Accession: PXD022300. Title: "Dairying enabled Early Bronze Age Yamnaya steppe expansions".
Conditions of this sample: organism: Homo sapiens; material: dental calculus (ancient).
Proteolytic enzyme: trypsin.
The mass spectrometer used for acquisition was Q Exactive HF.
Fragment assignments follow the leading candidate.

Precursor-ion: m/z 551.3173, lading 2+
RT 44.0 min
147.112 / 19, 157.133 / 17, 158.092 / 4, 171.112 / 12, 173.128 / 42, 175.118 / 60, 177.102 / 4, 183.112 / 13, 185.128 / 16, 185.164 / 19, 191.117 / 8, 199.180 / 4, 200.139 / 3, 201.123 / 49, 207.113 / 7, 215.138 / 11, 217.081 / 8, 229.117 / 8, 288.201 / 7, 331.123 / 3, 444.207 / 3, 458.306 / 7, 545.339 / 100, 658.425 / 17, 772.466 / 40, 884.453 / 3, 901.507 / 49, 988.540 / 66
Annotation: 175.118 y1 | 458.306 y4 | 545.339 y5 | 658.425 y6 | 772.466 y7 | 901.507 y8 | 988.540 y9 | 201.123 b2 | 444.207 b4 | 158.092 y1-NH3 | 183.112 b2-H2O | 173.128 a2 | 157.133 internal AL-CO | 185.128 internal AL | 217.081 internal SE | 331.123 internal SEN
First choice: ISENISALVR (99%)
Chemical formula: C47H84N14O16
Mass error: +1.0 ppm
Intensity explained: 83%
Bond coverage: 7 of 9
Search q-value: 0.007
Measured neutral mass: 1100.620 Da